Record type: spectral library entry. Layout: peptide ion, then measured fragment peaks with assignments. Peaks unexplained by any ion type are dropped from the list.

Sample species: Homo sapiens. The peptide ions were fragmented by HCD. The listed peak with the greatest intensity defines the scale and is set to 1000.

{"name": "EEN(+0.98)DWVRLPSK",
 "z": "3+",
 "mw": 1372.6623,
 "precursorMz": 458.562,
 "mz": [102.055, 129.103, 130.086, 147.113, 159.092, 167.082, 185.092, 203.068, 231.062, 231.097, 234.146, 241.082, 256.177, 300.695, 313.188, 331.199, 350.230, 417.141, 434.264, 434.755, 443.269, 454.275, 500.784, 549.291, 549.787, 558.297, 600.384, 613.815, 622.816, 699.456, 885.525],
 "intensity": [329, 354, 251, 446, 419, 247, 29, 29, 96, 159, 82, 310, 24, 131, 34, 226, 204, 30, 46, 87, 585, 26, 296, 96, 111, 1000, 211, 171, 37, 237, 123],
 "ann": ["a1+", "y1-H2O+", "y1-NH3+", "y1+", "imm. W", "int PS-H2O", "int PS", "int N(+0.98)D-CO", "int N(+0.98)D", "a2+", "y2+", "b2-H2O+", "int VR", "y5++", "y3-H2O+", "y3+", "y6++", "int N(+0.98)DW", "y7-H2O++", "y7-NH3++", "y7++", "int RLPS", "y8++", "y9-H2O++", "y9-NH3++", "y9++", "y5+", "y10-H2O++", "y10++", "y6+", "y7+"]}
P(correct): 99%

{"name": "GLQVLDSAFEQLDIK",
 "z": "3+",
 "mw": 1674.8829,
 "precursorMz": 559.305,
 "mz": [185.056, 185.164, 200.139, 201.123, 203.066, 213.160, 228.134, 229.119, 240.099, 242.150, 242.185, 249.123, 258.109, 260.197, 271.175, 274.102, 277.120, 298.139, 299.172, 316.150, 328.187, 341.217, 357.177, 370.246, 375.225, 381.212, 398.242, 405.178, 438.232, 446.743, 456.246, 470.264, 486.220, 488.310, 511.324, 598.358, 599.343, 616.367, 626.356, 695.369, 713.376, 727.399, 728.385, 744.390, 745.408, 766.406, 784.414, 892.478, 963.510, 1050.543, 1147.566, 1165.574, 1278.654],
 "intensity": [46, 108, 132, 231, 43, 47, 145, 193, 116, 182, 93, 145, 48, 669, 34, 60, 214, 34, 529, 31, 38, 49, 172, 49, 305, 45, 222, 164, 56, 142, 56, 36, 118, 317, 119, 209, 261, 643, 42, 51, 119, 232, 45, 108, 1000, 112, 123, 955, 107, 136, 41, 228, 124],
 "ann": ["int DS-H2O", "int VL-CO", "int QV-CO", "int LD-CO", "int DS", "int VL", "int QV", "int LD", "int EQ-H2O", "int LQ", "y2-H2O+", "int FE-CO", "int EQ", "y2+", "a3+", "int DSA", "int FE", "int LDS-H2O", "b3+", "int LDS", "int VLD", "int LQV", "int QLD", "a4+", "y3+", "b4-NH3+", "b4+", "int FEQ", "y7-NH3++", "y7++", "int QVLD", "int QLDI", "int EQLD", "y4+", "b5+", "y5-H2O+", "y5-NH3+", "y5+", "b6+", "b7-H2O+", "b7+", "y6-H2O+", "y6-NH3+", "y13-H2O++", "y6+", "b8-H2O+", "b8+", "y7+", "y8+", "y9+", "y10-H2O+", "y10+", "y11+"]}
P(correct): 99%

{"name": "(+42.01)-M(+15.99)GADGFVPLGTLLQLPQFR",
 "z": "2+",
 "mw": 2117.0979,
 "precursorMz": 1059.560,
 "mz": [120.081, 129.067, 175.120, 190.054, 226.120, 247.076, 290.118, 301.116, 318.113, 320.125, 322.190, 415.131, 433.140, 472.153, 490.162, 530.279, 547.302, 595.388, 609.236, 619.223, 637.232, 660.385, 718.295, 736.302, 788.444, 901.531, 1014.623, 1115.664, 1172.682, 1364.820, 1382.824, 1481.898],
 "intensity": [11, 11, 76, 222, 16, 157, 32, 222, 190, 39, 47, 11, 120, 91, 791, 11, 1000, 37, 214, 68, 591, 377, 37, 190, 153, 99, 38, 14, 56, 44, 430, 38],
 "ann": ["imm. F", "int GA", "y1+", "b1+", "int PQ", "b2+", "a3+", "int GADG", "b3+", "int DGF", "y2+", "b4-H2O+", "b4+", "b5-H2O+", "b5+", "y4-NH3+", "y4+", "int PLGTLL", "a6+", "b6-H2O+", "b6+", "y5+", "b7-H2O+", "b7+", "y6+", "y7+", "y8+", "y9+", "y10+", "y12-H2O+", "y12+", "y13+"]}
P(correct): 99%

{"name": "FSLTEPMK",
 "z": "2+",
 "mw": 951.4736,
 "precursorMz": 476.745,
 "mz": [120.081, 129.103, 130.087, 147.113, 173.129, 187.145, 197.129, 201.106, 201.124, 207.114, 215.140, 217.098, 229.101, 231.098, 235.108, 278.154, 328.151, 330.182, 357.197, 375.207, 394.207, 431.226, 467.740, 486.240, 504.251, 560.273, 587.288, 605.298, 700.371, 718.383, 787.402, 805.415],
 "intensity": [1000, 72, 42, 101, 39, 18, 18, 37, 43, 377, 27, 49, 59, 18, 163, 53, 17, 35, 30, 611, 10, 14, 11, 96, 68, 11, 11, 296, 35, 460, 60, 540],
 "ann": ["imm. F", "y1-H2O+", "y1-NH3+", "y1+", "int SL-CO", "int LT-CO", "int LT-H2O", "int PM-CO", "int SL", "a2+", "int LT", "b2-H2O+", "int PM", "int TE", "b2+", "y2+", "int TEP", "b3-H2O+", "y3-H2O+", "y3+", "y7-H2O++", "b4-H2O+", "p-H2O++", "y4-H2O+", "y4+", "b5-H2O+", "y5-H2O+", "y5+", "y6-H2O+", "y6+", "y7-H2O+", "y7+"]}
P(correct): 99%

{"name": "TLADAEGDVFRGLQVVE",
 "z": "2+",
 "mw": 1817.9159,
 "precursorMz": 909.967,
 "mz": [101.072, 102.055, 120.081, 148.060, 171.149, 187.072, 187.145, 197.128, 199.144, 200.139, 201.087, 215.139, 228.134, 247.129, 258.109, 268.166, 286.175, 299.171, 300.154, 341.220, 346.198, 383.193, 387.152, 398.243, 401.204, 454.228, 472.239, 474.258, 583.276, 601.282, 616.797, 673.338, 673.840, 728.363, 737.371, 773.333, 778.400, 786.902, 800.470, 872.392, 947.534, 1046.600, 1175.567, 1218.649, 1345.680, 1347.688, 1418.730, 1473.735, 1474.740, 1533.754, 1572.801, 1604.795],
 "intensity": [167, 68, 179, 174, 118, 94, 1000, 31, 164, 50, 60, 721, 112, 318, 73, 57, 145, 63, 56, 51, 48, 76, 49, 32, 217, 135, 80, 50, 69, 98, 85, 62, 68, 84, 265, 54, 66, 95, 156, 55, 241, 113, 130, 458, 187, 369, 113, 178, 179, 148, 147, 190],
 "ann": ["imm. Q", "imm. E", "imm. F", "y1+", "int VV-CO", "int AD", "a2+", "b2-H2O+", "int VV", "int QV-CO", "int AE", "b2+", "int QV", "y2+", "int ADA", "b3-H2O+", "b3+", "int GLQ", "int LAD", "int LQV", "y3+", "b4-H2O+", "int ADAE", "int GLQV", "b4+", "b5-H2O+", "b5+", "y4+", "b6-H2O+", "b6+", "b12++", "b13++", "b13++ 13C", "b14-H2O++", "b14++", "b8+", "b15-NH3++", "b15++", "y7+", "b9+", "y8+", "y9+", "b11+", "y11+", "b13+", "y12+", "y13+", "b14+", "b14+ 13C", "y14+", "b15+", "y15+"]}
P(correct): 99%

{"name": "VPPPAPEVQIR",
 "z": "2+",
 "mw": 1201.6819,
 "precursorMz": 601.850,
 "mz": [141.103, 167.119, 169.098, 169.134, 175.119, 195.113, 197.129, 266.151, 294.182, 363.205, 371.218, 455.263, 503.789, 515.329, 552.316, 741.427, 812.463, 909.519, 1006.572],
 "intensity": [20, 21, 30, 271, 29, 50, 239, 24, 28, 19, 81, 92, 770, 33, 618, 159, 49, 361, 1000],
 "ann": ["int PA-CO", "int PP-CO", "int PA", "a2+", "y1+", "int PP", "b2+", "int PPA", "b3+", "int PPPA", "y6++", "y8++", "y9++", "y4+", "y10++", "y6+", "y7+", "y8+", "y9+"]}
P(correct): 99%